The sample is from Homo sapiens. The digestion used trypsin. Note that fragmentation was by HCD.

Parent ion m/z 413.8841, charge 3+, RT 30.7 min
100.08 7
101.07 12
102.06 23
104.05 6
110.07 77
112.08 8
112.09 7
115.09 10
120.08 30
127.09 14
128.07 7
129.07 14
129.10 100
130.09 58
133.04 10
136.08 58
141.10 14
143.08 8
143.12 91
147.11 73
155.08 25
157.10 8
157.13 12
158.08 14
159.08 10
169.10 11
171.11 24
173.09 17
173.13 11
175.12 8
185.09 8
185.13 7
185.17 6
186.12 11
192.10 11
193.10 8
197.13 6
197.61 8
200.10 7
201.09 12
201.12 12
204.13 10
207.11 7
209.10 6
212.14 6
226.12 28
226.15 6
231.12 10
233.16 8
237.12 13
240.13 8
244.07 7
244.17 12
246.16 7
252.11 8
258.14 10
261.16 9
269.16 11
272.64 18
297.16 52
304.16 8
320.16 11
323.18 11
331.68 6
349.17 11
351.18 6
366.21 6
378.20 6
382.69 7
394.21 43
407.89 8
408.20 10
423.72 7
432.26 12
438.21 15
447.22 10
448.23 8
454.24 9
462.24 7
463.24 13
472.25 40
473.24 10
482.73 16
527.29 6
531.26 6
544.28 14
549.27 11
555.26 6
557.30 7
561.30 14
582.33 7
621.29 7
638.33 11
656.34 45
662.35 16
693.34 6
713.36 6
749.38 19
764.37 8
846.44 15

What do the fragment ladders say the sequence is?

Precursor at m/z 413.8841 and 3+, hence neutral mass 1238.630 Da.

Start at 19.018 (water plus a proton) and follow the y series from the C-terminus:
y1 147.11: +128.09 = K
y3 432.26: +285.15 = possibly E + R, or V + W (order not shown)
y4 561.30: +129.04 = E
y5 662.35: +101.05 = T
y6 749.38: +87.03 = S
y7 846.44: +97.06 = P
Remainder from the last y ion to MH+: 393.20 = a gap (residues unknown)

The b ions, taken from the N-terminus, build up from a proton (1.007):
b2 155.08: +154.07 = possibly G + P (order not shown)
b3 226.12: +71.04 = A
b4 297.16: +71.04 = A
b5 394.21: +97.05 = P

Putting the steps together: {154.07}AAPPSTE{285.15}K. This is not a full sequence.

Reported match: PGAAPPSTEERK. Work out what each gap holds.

The gap of 154.07 is PG, calculated 154.074.
The gap of 285.15 is ER, calculated 285.144.
The whole peptide comes to 1238.626 Da, against 1238.630 measured.

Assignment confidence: very high, 99%
Identified fragments: y1-H2O (129.10), y1 (147.11), y1-NH3 (130.09), b4 (297.16), b5 (394.21), y8 2+ (472.25), b3 (226.12), b2 (155.08), imm(E) (102.06), y6 (749.38), y4-NH3 2+ (272.64), y5 (662.35), y7 (846.44), y4 (561.30), a2 (127.09), y4-NH3 (544.28), y8-H2O 2+ (463.24), y3 (432.26), a4 (269.16), int AAP (240.13), y7 2+ (423.72), imm(R-NH3) (112.09), int GAA (200.10), y5 2+ (331.68), a5 (366.21)